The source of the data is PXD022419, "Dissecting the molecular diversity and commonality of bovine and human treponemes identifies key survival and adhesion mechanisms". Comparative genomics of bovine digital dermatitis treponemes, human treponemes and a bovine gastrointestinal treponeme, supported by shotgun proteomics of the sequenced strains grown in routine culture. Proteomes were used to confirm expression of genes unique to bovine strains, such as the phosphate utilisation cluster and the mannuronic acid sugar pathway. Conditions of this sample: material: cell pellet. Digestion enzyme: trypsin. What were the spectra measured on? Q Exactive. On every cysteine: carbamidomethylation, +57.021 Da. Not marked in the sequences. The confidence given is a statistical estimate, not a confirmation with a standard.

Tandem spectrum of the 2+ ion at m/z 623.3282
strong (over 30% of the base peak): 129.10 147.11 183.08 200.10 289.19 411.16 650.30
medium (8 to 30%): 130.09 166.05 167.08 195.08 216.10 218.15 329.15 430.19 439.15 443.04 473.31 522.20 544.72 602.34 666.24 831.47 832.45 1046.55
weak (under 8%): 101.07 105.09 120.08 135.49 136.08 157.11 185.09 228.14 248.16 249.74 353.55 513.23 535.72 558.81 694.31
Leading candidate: AQNTTQEAIAAK
Match confidence: very high, 99%
Mods: none
Share of listed intensity explained: 49%
Bonds covered: 7 of 11
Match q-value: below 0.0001
Residues the ladder does not order: A1-Q2, N3-T4, T5-Q6, A8-I9
Peaks accounted for:
Q immonium 101.07
y1-H2O 129.10
y1-NH3 130.09
y1 147.11
b2-NH3 183.08
b2 200.10
y2 218.15
y3 289.19
int(QEA) 329.15
int(TQEA) 430.19
y5 473.31
y6 602.34
y8 831.47
y10 1046.55